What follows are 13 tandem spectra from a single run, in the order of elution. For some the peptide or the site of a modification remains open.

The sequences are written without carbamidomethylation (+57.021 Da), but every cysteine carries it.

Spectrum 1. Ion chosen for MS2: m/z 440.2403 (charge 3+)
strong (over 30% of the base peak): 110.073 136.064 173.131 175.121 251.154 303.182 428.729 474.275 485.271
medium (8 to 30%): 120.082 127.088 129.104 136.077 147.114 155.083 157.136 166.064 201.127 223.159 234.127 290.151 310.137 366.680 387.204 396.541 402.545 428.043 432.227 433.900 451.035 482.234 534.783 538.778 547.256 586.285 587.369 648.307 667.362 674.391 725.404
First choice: LHGAEHSIIADR (0.99)
Molecular formula: C56H91N19O18; Bond coverage: 7 of 11; Protein: UDP-N-acetylglucosamine 1-carboxyvinyltransferase (murA, A0A1D2JY01); Residues whose order the peaks leave open: G3-H6, I9-A10
Matched peaks:
imm H: 110.073
y1: 175.121
a2: 223.159
b2: 251.154
y2: 290.151
b7^2: 366.680
y11^3: 402.545
y4: 474.275
y10^2: 534.783
y6: 674.391

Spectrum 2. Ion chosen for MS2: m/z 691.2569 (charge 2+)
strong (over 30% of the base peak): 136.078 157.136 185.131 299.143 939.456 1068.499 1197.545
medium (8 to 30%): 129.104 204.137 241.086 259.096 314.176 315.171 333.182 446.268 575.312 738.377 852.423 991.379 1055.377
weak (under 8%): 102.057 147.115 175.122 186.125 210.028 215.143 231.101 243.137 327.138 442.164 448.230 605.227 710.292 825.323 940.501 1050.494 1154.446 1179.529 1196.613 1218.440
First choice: YYDDDDM[Oxidation]WDK (0.99)
Molecular formula: C60H76N12O24S; Bond coverage: 7 of 9; Protein: Threonine--tRNA ligase (thrS, A0A2X0S0J4); Residues whose order the peaks leave open: D6-M7, W8-D9
Matched peaks:
y1-H2O: 129.104
imm Y: 136.078
y1: 147.115
a2: 299.143
b2: 327.138
b3: 442.164
y3: 448.230
y5: 710.292
y6: 825.323
y8-CH4SO: 991.379
y8: 1055.377
y9-CH4SO: 1154.446
y9: 1218.440

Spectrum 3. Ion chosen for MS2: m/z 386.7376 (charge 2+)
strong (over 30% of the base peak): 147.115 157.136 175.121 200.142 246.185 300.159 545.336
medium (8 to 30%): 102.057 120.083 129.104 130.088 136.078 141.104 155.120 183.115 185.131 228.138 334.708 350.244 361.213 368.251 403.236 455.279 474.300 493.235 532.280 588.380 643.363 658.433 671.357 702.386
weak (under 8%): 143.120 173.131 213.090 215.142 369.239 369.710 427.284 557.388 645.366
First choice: NIAIDVK (0.99)
Molecular formula: C34H61N9O11; Bond coverage: 5 of 6; Residues whose order the peaks leave open: N1-I2
Matched peaks:
y1-H2O: 129.104
y1-NH3: 130.088
y1: 147.115
a2: 200.142
b2: 228.138
y2: 246.185
int AID: 300.159
y3: 361.213
y4: 474.300
y5: 545.336

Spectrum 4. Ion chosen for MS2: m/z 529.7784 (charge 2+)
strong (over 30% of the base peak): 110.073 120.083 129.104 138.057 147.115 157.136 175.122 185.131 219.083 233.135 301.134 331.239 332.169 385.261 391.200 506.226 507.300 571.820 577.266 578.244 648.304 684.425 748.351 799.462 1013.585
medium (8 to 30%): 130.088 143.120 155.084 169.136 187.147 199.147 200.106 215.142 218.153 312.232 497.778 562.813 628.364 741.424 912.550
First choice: KM[Oxidation]NDFFLK (0.60); alternatively something else (0.40)
Matched peaks:
imm F: 120.083
y1-NH3: 130.088
y1: 147.115

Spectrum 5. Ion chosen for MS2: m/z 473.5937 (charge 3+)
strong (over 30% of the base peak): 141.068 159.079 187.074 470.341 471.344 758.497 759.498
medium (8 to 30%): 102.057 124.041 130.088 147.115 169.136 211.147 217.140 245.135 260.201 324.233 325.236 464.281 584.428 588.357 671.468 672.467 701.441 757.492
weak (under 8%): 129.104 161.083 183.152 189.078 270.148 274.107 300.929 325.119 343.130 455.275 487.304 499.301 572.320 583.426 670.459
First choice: VPVSMFSVGPDRK (0.60); alternatively something else (0.40)
Matched peaks:
y1-NH3: 130.088
y1: 147.115
a2: 169.136
y5: 572.320

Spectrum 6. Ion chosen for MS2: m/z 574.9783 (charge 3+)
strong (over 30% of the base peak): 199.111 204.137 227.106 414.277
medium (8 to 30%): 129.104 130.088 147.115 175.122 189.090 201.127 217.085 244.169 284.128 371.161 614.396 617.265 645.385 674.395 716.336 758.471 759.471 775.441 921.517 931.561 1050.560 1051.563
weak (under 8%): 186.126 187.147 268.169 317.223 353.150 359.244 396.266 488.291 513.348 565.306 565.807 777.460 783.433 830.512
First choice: KITIDETM[Oxidation]TVSELAR (0.90)
Molecular formula: C72H127N19O27S; Bond coverage: 5 of 14; Protein: Translation initiation factor IF-2 (infB, A0A1D2K5S3); Residues whose order the peaks leave open: K1-M8, V10-S11, L13-A14
Matched peaks:
y1: 175.122
y3: 359.244
y4: 488.291
b10-H2O^2: 565.807
y6: 674.395
y7: 775.441
b7-H2O: 783.433

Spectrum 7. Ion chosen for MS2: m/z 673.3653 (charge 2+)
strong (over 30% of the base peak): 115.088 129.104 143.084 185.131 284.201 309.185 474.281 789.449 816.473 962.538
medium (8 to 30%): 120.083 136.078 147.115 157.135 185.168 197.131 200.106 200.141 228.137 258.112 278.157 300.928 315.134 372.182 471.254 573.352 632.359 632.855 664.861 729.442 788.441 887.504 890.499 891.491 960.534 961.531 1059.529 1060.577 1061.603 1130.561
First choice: QVFAHGWLLM[Oxidation]K (0.60); alternatively something else (0.40)
Matched peaks:
imm F: 120.083
y1: 147.115
a2: 200.141
b2: 228.137

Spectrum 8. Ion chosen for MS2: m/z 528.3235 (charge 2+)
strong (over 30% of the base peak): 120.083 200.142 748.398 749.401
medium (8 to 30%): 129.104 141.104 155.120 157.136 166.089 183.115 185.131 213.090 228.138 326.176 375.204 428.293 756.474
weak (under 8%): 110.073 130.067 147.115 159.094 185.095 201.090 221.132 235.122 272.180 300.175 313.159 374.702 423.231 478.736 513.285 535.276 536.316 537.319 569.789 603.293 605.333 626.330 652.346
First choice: IWTNLPAIK (0.90)
Molecular formula: C51H82N12O12; Bond coverage: 3 of 8; Residues whose order the peaks leave open: I1-W2, T3-L5, P6-I8
Matched peaks:
y1: 147.115
imm W: 159.094
a2: 272.180
b2: 300.175
y4: 428.293
y7: 756.474

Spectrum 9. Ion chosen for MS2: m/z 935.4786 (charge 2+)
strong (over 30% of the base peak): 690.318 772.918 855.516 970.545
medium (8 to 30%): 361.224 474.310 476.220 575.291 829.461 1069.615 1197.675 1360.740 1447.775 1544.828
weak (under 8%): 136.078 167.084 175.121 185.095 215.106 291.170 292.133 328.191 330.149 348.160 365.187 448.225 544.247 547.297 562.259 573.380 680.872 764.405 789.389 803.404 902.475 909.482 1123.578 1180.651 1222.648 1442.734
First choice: IGEQGYVDVQEFTLSGK (0.90)
Molecular formula: C83H128N20O29; Bond coverage: 5 of 16; Protein: Putative phosphatidylglycerol lysyltransferase (BTBSAS_260009, A0A1D2JS79); Residues whose order the peaks leave open: I1-Q4, G5-Y6, D8-V9, Q10-L14, S15-K17
Matched peaks:
imm Y: 136.078
y3: 291.170
y8: 909.482
y10: 1123.578
y11: 1222.648
y13: 1442.734

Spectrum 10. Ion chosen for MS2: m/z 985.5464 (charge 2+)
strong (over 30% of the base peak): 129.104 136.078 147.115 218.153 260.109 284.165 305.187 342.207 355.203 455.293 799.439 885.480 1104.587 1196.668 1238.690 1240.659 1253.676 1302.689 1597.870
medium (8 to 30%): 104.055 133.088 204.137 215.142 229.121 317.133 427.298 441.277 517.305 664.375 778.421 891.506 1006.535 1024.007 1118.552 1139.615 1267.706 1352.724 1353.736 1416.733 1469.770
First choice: LTSAPFLTSYKDVLETGK (0.90)
Molecular formula: C90H144N20O29; Bond coverage: 8 of 17; Protein: tRNA (guanine-N(7)-)-methyltransferase (trmB, A0A1D2L712); Residues whose order the peaks leave open: L1-T2, S3-A4, P5-F6, S9-E15
Matched peaks:
y1-H2O: 129.104
imm Y: 136.078
y1: 147.115
y2: 204.137
b2: 215.142
b3-H2O: 284.165
y3: 305.187
int VLE: 342.207
b4-H2O: 355.203
y14^2: 799.439
y10: 1139.615
y11: 1240.659
y12: 1353.736
y14: 1597.870
Likely co-fragmented peptide: MQGWSDAPLTPEGLENVK (2+, m/z 986.49): b2 260.109, b3 317.133, y8 885.480, y11 1196.668, y12 1267.706, y14 1469.770

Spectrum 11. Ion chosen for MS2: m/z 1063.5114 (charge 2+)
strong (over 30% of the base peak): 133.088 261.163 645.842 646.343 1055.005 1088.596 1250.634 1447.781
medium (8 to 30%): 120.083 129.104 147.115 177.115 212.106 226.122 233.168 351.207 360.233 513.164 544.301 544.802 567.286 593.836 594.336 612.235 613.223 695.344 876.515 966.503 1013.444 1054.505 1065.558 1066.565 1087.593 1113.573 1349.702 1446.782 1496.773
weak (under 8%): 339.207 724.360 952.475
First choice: ENGDDVFVHFSAIQSEGFK (0.99)
Molecular formula: C95H136N24O32; Bond coverage: 9 of 18; Protein: Cold-shock protein (cspC, A0A1D2L855); Residues whose order the peaks leave open: E1-V6, S11-I13, S15-E16, G17-F18
Matched peaks:
imm F: 120.083
y1-H2O: 129.104
y1: 147.115
y3: 351.207
b5-H2O: 513.164
y5: 567.286
b6-H2O: 612.235
b6-NH3: 613.223
y6: 695.344
y9: 966.503
b9: 1013.444
prec-H2O^2: 1054.505
prec-NH3^2: 1055.005
y10: 1113.573
y11: 1250.634
y12: 1349.702
y13: 1496.773

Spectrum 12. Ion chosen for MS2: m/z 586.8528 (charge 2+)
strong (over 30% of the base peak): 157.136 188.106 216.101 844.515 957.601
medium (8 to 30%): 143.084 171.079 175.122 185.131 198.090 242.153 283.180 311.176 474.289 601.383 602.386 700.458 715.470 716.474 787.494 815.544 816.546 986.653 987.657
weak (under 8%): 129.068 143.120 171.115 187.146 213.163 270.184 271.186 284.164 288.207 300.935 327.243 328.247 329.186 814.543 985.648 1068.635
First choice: NTLGSLIWLR (0.99)
Molecular formula: C54H89N15O14; Bond coverage: 7 of 9; Protein: MarR family transcriptional regulator (BTBSAS_160051, A0A1D2LJZ3); Residues whose order the peaks leave open: N1-T2
Matched peaks:
int LG-CO: 143.120
int LG: 171.115
y1: 175.122
a2: 188.106
b2-H2O: 198.090
b2: 216.101
y2: 288.207
b3-H2O: 311.176
b3: 329.186
y3: 474.289
y5: 700.458
y6: 787.494
y7: 844.515
y8: 957.601

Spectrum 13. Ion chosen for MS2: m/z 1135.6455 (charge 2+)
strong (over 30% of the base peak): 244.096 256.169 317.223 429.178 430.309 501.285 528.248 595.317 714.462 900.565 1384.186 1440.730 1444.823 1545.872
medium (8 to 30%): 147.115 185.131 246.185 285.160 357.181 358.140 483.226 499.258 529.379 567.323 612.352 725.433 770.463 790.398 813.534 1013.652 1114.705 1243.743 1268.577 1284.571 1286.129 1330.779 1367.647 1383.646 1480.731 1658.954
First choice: IAALNELTNSETLSVGQVLAVK (0.99)
Molecular formula: C99H172N26O34; Bond coverage: 17 of 21; Residues whose order the peaks leave open: I1-A2, L4-E6, G16-Q17
Matched peaks:
y1: 147.115
b2: 185.131
int NE: 244.096
y2: 246.185
b3: 256.169
int VGQ: 285.160
y3: 317.223
int LNE: 357.181
y4: 430.309
y5: 529.379
b6-NH3: 595.317
y7: 714.462
b7: 725.433
y8: 813.534
y9: 900.565
y10: 1013.652
y11: 1114.705
y12: 1243.743
y13: 1330.779
y14: 1444.823
y15: 1545.872
y16: 1658.954

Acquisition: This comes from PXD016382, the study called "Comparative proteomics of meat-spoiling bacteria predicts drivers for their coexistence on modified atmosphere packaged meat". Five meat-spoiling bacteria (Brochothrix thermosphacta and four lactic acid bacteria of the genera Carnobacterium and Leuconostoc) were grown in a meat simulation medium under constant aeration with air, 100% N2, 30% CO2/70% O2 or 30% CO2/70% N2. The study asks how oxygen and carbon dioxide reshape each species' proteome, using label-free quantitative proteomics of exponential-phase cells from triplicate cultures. Sample conditions: material: bacterial cells; medium: meat simulation medium; time: exponential growth phase. Peptides were produced with trypsin as the protease. Mass spectrometer: Q Exactive HF-X. Fragmentation method: HCD.